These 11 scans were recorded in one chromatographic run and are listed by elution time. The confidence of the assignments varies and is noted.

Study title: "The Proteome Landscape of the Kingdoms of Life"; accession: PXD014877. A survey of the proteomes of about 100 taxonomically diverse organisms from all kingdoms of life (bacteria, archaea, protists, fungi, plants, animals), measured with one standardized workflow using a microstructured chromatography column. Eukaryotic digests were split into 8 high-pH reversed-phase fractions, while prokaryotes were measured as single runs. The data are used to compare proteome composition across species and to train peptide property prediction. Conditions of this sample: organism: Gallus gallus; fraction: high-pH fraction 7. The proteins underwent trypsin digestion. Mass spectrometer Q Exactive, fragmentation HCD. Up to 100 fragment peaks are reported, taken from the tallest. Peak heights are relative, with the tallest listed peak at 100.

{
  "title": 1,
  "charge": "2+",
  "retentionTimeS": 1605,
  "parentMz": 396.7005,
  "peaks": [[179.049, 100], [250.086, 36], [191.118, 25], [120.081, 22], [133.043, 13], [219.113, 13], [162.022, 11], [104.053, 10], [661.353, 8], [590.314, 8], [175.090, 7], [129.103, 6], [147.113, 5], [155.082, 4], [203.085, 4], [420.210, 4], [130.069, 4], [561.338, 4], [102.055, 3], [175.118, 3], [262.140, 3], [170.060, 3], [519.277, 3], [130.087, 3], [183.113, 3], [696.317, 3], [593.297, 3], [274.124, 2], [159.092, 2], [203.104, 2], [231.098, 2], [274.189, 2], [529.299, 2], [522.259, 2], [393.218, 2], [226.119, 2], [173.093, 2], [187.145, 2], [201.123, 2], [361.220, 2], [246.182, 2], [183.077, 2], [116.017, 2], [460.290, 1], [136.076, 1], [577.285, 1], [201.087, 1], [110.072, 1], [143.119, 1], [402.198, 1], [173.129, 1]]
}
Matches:
* MAAVGTDK [probable, 95%]
Mass error: +2.2 ppm | Cleavages seen: 6 of 7 | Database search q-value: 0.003 | Order not shown by the fragments: G5-T6
Annotation: y1 at 147.113, y2 at 262.140, y4 at 420.210, y5 at 519.277, y6 at 590.314, y7 at 661.353, b2 at 203.085, b3 at 274.124, y1-H2O at 129.103, y1-NH3 at 130.087, y4-H2O at 402.198, a2 at 175.090, imm(M) at 104.053

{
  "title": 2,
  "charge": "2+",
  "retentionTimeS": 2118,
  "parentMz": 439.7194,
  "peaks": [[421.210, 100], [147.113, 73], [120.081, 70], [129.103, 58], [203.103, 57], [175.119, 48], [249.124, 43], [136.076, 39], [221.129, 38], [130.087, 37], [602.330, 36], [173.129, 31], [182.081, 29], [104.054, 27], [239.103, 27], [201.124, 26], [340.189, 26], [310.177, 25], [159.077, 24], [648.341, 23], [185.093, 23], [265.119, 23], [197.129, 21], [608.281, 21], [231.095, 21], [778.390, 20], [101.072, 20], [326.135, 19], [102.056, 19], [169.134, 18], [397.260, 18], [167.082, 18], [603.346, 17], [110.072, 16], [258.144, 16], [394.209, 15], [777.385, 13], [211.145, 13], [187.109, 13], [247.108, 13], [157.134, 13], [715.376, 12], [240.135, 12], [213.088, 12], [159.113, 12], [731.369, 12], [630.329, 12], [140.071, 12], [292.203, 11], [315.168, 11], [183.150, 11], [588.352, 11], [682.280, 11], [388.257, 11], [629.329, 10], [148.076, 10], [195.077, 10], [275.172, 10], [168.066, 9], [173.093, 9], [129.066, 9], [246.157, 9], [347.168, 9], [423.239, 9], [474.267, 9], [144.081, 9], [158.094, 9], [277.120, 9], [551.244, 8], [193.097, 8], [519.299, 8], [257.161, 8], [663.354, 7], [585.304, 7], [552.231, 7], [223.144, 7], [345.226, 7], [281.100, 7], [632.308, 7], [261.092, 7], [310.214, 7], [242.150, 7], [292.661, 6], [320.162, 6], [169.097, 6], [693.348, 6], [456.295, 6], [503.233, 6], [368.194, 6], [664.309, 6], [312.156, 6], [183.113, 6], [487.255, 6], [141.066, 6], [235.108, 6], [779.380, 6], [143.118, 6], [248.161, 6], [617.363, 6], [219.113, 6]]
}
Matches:
* TEEMLQK [secure, 98%]
Mass error: +3.1 ppm | Cleavages seen: 6 of 6 | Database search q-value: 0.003 | Order not shown by the fragments: none
Annotation: y1 at 147.113, y2 at 275.172, y3 at 388.257, y4 at 519.299, y5 at 648.341, y6 at 777.385, b2 at 231.095, y1-H2O at 129.103, y1-NH3 at 130.087, y2-H2O at 257.161, y2-NH3 at 258.144, y5-H2O at 630.329, b2-H2O at 213.088, a2 at 203.103, imm(Q) at 101.072, imm(E) at 102.056, imm(M) at 104.054

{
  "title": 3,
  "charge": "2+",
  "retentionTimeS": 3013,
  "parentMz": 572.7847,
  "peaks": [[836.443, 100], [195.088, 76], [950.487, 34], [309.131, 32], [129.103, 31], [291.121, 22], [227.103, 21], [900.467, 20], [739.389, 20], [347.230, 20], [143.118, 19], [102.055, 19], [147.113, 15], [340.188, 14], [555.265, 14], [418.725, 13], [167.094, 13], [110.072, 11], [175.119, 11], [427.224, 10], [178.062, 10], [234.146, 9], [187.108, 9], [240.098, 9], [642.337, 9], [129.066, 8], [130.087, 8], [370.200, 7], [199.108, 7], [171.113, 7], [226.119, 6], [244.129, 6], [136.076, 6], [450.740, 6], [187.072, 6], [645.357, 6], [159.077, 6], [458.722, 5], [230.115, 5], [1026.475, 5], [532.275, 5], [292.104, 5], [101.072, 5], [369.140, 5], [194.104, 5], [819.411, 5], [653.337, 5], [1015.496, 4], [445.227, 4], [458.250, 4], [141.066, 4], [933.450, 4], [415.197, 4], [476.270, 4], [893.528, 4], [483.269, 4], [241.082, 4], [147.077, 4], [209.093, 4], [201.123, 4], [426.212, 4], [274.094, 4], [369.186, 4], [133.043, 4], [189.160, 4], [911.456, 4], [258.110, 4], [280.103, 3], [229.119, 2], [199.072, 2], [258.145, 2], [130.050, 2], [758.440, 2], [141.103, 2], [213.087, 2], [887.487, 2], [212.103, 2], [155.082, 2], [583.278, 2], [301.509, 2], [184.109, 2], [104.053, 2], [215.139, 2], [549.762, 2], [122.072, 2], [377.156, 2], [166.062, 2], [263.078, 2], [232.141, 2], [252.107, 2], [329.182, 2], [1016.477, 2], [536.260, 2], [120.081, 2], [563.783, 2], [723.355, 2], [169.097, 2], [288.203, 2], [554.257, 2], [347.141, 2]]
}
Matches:
* GHNPPPSPWR [probable, 90%]
Mass error: -2.2 ppm | Cleavages seen: 6 of 9 | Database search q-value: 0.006 | Order not shown by the fragments: G1-H2, P6-S7, P8-W9
Annotation: y1 at 175.119, y3 at 458.250, y5 at 642.337, y6 at 739.389, y6²⁺ at 370.200, y7 at 836.443, y7²⁺ at 418.725, y8 at 950.487, b2 at 195.088, b3 at 309.131, y7-NH3 at 819.411, b3-H2O at 291.121, b3-NH3 at 292.104, a2 at 167.094, prec-H2O²⁺ at 563.783, int NP-CO at 184.109, int NP at 212.103, imm(H) at 110.072

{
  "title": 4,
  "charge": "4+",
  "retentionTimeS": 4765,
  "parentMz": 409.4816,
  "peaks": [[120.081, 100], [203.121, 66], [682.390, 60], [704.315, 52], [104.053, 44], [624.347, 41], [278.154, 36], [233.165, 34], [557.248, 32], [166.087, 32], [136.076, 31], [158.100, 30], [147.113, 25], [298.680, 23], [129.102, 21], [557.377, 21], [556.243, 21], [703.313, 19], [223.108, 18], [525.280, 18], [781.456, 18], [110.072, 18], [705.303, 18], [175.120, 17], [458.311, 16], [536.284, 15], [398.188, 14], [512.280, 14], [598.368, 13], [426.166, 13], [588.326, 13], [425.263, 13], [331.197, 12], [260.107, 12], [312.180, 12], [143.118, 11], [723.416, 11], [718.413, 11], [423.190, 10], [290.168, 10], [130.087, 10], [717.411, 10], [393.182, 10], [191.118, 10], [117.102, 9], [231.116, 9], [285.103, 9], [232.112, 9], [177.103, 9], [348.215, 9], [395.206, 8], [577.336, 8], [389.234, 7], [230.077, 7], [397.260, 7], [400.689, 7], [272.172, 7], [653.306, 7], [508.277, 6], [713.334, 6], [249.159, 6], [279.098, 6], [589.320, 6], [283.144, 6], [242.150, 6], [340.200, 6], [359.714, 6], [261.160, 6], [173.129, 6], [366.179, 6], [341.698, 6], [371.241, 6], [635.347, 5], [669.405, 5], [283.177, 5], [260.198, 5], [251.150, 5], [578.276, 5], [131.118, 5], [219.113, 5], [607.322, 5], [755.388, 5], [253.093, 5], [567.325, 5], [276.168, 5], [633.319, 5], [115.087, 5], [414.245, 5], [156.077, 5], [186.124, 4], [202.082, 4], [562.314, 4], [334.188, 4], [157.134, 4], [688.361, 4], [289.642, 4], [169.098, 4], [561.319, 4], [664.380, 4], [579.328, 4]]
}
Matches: no confident match

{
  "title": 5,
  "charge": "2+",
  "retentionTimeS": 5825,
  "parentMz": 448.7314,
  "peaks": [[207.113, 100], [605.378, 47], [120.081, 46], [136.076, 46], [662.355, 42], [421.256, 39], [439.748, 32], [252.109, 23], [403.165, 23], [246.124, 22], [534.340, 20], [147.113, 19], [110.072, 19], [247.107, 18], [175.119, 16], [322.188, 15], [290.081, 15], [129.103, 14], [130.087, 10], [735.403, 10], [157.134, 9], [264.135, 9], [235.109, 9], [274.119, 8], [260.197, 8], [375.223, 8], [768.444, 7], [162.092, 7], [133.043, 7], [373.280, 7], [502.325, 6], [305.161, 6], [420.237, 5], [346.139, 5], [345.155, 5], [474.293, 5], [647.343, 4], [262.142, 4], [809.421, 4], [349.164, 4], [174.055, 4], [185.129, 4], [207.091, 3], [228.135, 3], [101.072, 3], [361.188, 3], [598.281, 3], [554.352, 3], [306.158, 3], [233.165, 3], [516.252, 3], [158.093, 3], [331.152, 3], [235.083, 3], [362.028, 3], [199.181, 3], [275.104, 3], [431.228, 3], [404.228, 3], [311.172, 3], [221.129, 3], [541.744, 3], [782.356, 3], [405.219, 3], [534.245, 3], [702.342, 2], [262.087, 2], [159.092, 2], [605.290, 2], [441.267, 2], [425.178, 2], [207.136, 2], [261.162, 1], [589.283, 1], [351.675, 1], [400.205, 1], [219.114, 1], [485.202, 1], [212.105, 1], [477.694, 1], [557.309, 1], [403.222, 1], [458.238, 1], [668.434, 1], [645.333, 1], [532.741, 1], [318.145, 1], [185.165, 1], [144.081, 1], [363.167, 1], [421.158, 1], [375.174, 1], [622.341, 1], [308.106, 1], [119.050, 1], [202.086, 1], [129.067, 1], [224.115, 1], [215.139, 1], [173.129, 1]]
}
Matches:
* SFC(cam)ELLK [probable, 90%]
Mass error: +1.0 ppm | Cleavages seen: 6 of 6 | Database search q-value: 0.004 | Order not shown by the fragments: none
Annotation: y1 at 147.113, y2 at 260.197, y3 at 373.280, y4 at 502.325, y5 at 662.355, y6 at 809.421, y6²⁺ at 405.219, b2 at 235.109, y1-H2O at 129.103, y1-NH3 at 130.087, y5-NH3 at 645.333, a2 at 207.113, int C(cam)EL at 403.165, int C(cam)ELL at 516.252, imm(F) at 120.081, imm(C(cam)) at 133.043
Probable second peptide in the scan: QYAIVFR, charge 2, m/z 448.75; its peaks: y1 at 175.119, y2 at 322.188, b3 at 363.167, y3 at 421.256, y4 at 534.340, y5 at 605.378, y6 at 768.444

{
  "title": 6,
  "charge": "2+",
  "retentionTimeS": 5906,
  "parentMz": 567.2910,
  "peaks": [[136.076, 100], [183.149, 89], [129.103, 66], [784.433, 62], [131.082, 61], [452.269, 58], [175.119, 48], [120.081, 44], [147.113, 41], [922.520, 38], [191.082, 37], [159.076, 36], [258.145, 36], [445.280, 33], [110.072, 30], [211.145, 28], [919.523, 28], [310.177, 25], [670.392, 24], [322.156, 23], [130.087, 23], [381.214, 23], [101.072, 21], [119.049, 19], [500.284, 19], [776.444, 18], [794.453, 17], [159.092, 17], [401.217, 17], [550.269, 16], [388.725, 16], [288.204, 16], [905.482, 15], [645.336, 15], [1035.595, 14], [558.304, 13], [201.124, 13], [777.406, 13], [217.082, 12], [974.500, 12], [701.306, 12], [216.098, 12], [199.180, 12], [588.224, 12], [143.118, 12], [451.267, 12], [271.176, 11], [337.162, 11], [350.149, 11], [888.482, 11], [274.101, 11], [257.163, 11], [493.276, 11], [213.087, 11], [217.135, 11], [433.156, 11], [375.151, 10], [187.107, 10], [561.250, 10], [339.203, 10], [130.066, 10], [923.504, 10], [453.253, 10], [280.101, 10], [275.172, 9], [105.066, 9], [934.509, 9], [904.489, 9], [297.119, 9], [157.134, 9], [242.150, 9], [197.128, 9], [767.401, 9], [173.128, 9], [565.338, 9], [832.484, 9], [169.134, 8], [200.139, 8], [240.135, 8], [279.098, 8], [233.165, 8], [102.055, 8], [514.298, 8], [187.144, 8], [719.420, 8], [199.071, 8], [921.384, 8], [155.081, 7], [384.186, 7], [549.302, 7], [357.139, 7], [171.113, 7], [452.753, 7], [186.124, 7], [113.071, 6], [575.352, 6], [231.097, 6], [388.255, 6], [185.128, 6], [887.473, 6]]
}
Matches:
* YWNGIVPER [favoured, 75%]
Annotation: y1 at 175.119, y3 at 401.217, y4 at 500.284, y6 at 670.392, y7 at 784.433, b2 at 350.149, y3-NH3 at 384.186, y7-NH3 at 767.401, a2 at 322.156, imm(E) at 102.055, imm(Y) at 136.076, imm(W) at 159.092

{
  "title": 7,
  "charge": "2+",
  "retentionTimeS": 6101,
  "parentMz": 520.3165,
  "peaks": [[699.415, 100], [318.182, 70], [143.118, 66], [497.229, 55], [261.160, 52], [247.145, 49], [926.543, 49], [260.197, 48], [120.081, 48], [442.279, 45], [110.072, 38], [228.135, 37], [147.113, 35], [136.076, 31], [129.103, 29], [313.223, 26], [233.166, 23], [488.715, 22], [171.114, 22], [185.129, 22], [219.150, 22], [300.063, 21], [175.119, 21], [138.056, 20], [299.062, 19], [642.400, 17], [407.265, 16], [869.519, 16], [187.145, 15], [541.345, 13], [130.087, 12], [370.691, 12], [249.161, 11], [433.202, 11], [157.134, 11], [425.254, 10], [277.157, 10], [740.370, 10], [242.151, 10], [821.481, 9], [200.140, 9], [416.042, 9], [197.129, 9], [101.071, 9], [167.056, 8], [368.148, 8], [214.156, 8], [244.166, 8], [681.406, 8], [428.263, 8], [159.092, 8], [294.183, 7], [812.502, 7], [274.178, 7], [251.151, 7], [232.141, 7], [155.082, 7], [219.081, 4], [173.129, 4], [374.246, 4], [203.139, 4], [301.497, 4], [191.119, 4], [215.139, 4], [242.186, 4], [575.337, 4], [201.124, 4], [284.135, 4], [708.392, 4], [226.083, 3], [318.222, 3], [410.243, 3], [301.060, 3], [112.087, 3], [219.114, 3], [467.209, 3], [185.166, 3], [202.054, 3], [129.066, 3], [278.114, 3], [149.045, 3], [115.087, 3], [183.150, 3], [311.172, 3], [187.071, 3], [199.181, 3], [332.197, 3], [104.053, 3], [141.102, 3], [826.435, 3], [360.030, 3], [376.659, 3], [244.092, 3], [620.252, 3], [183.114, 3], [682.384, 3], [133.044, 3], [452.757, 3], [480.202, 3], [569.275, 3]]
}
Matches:
* IGGIGTIPVGR [secure, 99%]
Mass error: -0.1 ppm | Cleavages seen: 9 of 10 | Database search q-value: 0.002 | Order not shown by the fragments: P8-V9
Annotation: y1 at 175.119, y2 at 232.141, y4 at 428.263, y5 at 541.345, y6 at 642.400, y7 at 699.415, y8 at 812.502, y9 at 869.519, y10 at 926.543, b2 at 171.114, b3 at 228.135, y7-H2O at 681.406, y7-NH3 at 682.384, a2 at 143.118, a3 at 200.140, imm(R-NH3) at 112.087

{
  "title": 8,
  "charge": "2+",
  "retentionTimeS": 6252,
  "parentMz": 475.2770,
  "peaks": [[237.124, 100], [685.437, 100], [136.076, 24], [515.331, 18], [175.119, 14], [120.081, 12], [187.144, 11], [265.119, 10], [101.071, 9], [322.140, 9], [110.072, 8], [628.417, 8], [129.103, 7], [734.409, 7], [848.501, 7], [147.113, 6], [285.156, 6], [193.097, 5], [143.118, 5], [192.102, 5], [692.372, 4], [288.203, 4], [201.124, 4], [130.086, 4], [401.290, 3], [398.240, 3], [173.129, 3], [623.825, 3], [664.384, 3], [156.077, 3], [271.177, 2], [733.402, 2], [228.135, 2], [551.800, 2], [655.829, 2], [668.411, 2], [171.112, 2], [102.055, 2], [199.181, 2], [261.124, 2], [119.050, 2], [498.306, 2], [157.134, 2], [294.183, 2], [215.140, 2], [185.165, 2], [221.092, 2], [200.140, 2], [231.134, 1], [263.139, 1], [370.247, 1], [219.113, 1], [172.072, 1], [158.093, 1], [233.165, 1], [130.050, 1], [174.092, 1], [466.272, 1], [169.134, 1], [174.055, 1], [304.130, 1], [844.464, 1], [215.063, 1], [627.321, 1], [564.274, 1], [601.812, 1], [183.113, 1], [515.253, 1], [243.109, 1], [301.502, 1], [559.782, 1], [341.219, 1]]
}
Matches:
* TYGLNLLR [favoured, 65%]
Annotation: y1 at 175.119, y2 at 288.203, y3 at 401.290, y4 at 515.331, y5 at 628.417, y6 at 685.437, y7 at 848.501, b2 at 265.119, b3 at 322.140, y1-NH3 at 158.093, y2-NH3 at 271.177, y4-NH3 at 498.306, y6-NH3 at 668.411, b3-H2O at 304.130, a2 at 237.124, prec-H2O²⁺ at 466.272, int GL-CO at 143.118, int GL at 171.112, int YG-CO at 193.097, int LN-CO at 200.140, int YG at 221.092, int LN at 228.135, int GLN at 285.156, int LNL at 341.219, int GLNL at 398.240, imm(Y) at 136.076

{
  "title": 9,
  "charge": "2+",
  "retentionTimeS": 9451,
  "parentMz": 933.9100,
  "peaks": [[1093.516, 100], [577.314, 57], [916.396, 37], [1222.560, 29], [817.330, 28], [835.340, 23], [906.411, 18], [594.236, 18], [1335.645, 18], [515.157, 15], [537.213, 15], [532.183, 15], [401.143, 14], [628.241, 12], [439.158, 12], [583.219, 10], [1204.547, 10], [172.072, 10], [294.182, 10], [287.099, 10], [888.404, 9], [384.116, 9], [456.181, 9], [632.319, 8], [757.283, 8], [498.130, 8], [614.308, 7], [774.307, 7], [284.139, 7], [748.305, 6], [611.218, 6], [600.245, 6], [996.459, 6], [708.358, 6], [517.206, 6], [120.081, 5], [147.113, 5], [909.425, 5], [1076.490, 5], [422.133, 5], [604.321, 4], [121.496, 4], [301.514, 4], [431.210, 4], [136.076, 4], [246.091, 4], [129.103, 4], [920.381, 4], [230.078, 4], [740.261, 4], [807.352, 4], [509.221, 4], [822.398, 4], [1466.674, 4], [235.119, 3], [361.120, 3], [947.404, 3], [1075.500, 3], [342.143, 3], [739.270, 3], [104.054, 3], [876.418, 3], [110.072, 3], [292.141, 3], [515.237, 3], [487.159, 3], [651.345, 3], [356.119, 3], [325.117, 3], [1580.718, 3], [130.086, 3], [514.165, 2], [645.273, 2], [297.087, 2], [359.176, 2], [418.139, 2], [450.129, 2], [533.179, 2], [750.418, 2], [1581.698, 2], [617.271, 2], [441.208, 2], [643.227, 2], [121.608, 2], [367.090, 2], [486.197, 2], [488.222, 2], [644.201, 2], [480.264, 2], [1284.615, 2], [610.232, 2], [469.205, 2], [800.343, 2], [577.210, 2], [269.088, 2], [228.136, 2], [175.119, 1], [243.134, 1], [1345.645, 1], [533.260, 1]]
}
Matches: no confident match

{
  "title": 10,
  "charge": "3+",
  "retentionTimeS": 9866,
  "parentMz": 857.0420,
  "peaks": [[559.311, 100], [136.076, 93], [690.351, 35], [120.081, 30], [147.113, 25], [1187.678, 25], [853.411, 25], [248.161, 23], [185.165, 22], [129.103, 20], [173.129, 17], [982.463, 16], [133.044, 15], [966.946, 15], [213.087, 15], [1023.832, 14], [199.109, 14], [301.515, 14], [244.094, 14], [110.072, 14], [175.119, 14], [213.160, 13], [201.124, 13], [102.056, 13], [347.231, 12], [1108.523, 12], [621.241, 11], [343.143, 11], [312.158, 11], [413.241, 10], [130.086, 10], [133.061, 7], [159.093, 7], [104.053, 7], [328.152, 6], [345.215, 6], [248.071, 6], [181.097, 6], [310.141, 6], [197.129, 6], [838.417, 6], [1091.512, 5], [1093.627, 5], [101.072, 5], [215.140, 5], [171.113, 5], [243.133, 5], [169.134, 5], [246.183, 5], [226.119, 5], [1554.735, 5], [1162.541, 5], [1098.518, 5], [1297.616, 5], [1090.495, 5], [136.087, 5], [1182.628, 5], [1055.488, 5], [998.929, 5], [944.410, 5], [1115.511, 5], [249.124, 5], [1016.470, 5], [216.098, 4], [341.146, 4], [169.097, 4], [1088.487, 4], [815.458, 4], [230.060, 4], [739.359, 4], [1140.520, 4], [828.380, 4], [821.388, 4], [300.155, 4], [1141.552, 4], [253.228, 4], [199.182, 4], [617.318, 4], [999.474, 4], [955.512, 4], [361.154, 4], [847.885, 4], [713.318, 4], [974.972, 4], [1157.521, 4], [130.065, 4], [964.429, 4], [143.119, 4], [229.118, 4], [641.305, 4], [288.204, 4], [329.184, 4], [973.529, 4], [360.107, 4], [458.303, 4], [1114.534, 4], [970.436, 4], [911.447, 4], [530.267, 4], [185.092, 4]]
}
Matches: unassigned

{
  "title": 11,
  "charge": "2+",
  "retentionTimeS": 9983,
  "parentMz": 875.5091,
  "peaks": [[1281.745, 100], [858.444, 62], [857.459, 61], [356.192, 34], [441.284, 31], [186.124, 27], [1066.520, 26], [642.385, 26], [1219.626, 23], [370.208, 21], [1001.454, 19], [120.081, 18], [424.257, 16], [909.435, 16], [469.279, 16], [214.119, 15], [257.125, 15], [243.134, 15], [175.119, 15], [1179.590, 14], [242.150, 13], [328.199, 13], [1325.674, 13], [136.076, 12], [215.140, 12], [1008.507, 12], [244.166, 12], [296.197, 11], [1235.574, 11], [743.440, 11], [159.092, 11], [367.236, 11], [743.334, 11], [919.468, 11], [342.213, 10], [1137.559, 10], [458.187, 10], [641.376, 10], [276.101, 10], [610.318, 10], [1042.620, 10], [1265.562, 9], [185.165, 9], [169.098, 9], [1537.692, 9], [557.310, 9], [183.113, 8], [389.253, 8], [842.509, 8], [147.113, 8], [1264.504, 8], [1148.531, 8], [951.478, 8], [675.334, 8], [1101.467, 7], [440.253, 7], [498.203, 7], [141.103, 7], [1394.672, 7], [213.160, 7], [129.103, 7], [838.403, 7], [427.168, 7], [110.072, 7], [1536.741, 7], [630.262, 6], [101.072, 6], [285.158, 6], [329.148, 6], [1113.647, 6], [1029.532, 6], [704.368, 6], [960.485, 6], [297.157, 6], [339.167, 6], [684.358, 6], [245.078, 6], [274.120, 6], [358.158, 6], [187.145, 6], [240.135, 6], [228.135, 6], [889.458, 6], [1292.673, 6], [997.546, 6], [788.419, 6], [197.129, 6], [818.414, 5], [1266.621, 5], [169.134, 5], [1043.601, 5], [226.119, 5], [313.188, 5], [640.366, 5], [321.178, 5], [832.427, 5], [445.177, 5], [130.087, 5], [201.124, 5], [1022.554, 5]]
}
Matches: not identified